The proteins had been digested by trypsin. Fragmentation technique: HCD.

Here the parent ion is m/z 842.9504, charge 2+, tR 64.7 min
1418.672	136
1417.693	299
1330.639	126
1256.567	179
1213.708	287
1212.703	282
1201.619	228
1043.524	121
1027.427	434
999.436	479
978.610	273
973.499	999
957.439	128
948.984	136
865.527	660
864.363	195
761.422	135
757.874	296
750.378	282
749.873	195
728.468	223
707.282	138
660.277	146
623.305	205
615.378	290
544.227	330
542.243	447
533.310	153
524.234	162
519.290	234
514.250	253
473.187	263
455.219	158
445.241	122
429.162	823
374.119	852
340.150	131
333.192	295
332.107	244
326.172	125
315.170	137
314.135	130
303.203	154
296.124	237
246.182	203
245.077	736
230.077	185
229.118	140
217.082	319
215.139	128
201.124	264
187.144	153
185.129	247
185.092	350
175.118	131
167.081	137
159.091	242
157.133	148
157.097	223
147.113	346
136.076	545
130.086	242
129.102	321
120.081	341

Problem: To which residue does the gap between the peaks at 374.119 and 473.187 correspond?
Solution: Measured gap 99.068 versus residue mass 99.068: a match to valine (V).

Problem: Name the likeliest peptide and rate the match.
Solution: DEEVAYLHLAQLGVK (very strong)

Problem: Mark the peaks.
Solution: b3 at 374.119; b2 at 245.077; y8 at 865.527; immonium Y at 136.076; y1 at 147.113; b5 at 544.227; y1-H2O at 129.102; a2 at 217.082; y6 at 615.378; y11 13C at 1213.708; y11 at 1212.703; y9 at 978.610; b4 at 473.187; y1-NH3 at 130.086; y7 at 728.468; y2 at 246.182; y3 at 303.203; b6 at 707.282; b8 at 957.439

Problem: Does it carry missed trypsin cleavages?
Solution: There are none.